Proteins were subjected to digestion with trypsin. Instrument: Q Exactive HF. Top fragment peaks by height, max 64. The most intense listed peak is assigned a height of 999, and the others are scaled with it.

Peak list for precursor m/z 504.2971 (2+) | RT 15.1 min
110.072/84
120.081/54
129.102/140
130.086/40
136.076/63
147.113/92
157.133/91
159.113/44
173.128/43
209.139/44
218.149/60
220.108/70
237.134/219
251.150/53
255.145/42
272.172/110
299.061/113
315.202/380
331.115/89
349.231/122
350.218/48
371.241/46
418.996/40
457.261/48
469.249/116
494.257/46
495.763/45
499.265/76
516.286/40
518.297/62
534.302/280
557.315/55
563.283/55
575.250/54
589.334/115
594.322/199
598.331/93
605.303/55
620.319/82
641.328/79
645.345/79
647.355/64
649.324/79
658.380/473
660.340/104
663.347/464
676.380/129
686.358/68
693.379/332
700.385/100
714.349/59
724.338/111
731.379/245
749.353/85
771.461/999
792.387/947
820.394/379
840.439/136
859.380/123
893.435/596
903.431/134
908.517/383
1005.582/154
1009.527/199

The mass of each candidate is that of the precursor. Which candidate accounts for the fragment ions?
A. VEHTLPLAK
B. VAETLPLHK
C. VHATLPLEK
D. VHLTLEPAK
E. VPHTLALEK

Candidate D.

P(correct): 99%
Peak labels: 147.113 = y1+, 218.149 = y2+, 315.202 = y3+, 658.380 = y6+, 771.461 = y7+, 908.517 = y8+, 237.134 = b2+, 350.218 = b3+, 129.102 = y1-H2O+, 130.086 = y1-NH3+, 209.139 = a2+, 110.072 = immonium H